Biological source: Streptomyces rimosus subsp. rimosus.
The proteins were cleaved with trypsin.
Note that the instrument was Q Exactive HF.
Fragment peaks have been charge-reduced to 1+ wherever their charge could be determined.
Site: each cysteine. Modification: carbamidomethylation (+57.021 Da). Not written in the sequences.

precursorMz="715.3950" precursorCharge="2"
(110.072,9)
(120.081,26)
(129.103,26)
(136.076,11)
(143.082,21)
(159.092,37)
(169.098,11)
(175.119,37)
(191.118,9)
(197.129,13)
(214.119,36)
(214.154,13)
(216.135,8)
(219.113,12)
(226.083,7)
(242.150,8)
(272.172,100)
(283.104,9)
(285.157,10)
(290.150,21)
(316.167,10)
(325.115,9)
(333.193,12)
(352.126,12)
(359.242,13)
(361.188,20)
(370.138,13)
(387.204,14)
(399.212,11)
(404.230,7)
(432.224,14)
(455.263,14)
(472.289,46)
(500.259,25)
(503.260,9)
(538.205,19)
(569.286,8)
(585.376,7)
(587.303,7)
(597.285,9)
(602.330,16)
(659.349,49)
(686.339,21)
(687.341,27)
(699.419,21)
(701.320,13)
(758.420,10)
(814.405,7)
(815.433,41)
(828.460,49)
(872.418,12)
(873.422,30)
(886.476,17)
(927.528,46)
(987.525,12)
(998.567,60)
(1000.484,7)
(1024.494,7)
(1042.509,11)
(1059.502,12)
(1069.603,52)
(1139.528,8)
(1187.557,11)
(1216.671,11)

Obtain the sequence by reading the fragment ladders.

The precursor ion (m/z 715.3950, charge 2+) has a neutral mass of 1428.775 Da.

y series read C-terminus first; origin at water plus a proton (19.018):
y1 175.119: +156.101 = R
y(n) 472.289: +297.170 = a stretch of undetermined residues
y(n) 585.376: +113.087 = L/I
y(n) 699.419: +114.043 = N
y(n) 828.460: +129.041 = E
y(n) 927.528: +99.068 = V
y(n) 998.567: +71.039 = A
y(n) 1069.603: +71.036 = A
y(n) 1216.671: +147.068 = F
Step from the last y ion to MH+: 213.11 = a mass that would fit G + R, or N + V

b series, N-terminal end first, starting from the mass of a proton (1.007):
b2 143.082: +142.075 = perhaps A + A
b3 214.119: +71.037 = A
b4 361.188: +147.069 = F
b5 432.224: +71.036 = A
b6 503.260: +71.036 = A
b7 602.330: +99.070 = V

What the steps support is [142.075]AFAAVENL[297.170]R; they leave the rest open. Read L as L or I.

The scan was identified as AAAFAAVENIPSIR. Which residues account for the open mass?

AA accounts for the 142.075 gap (calc. 142.074).
PSI accounts for the 297.170 gap (calc. 297.169).
The whole peptide comes to 1428.773 Da, against 1428.775 measured.

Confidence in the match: confident
Peak assignments:
* 175.119 = y1
* 472.289 = y4
* 585.376 = y5
* 699.419 = y6
* 828.460 = y7
* 927.528 = y8
* 998.567 = y9
* 1069.603 = y10
* 1216.671 = y11
* 143.082 = b2
* 214.119 = b3
* 361.188 = b4
* 432.224 = b5
* 503.260 = b6
* 602.330 = b7
* 455.263 = y4-NH3
* 333.193 = a4
* 404.230 = a5
* 242.150 = int. AAV
* 290.150 = int. AAF
* 120.081 = imm. F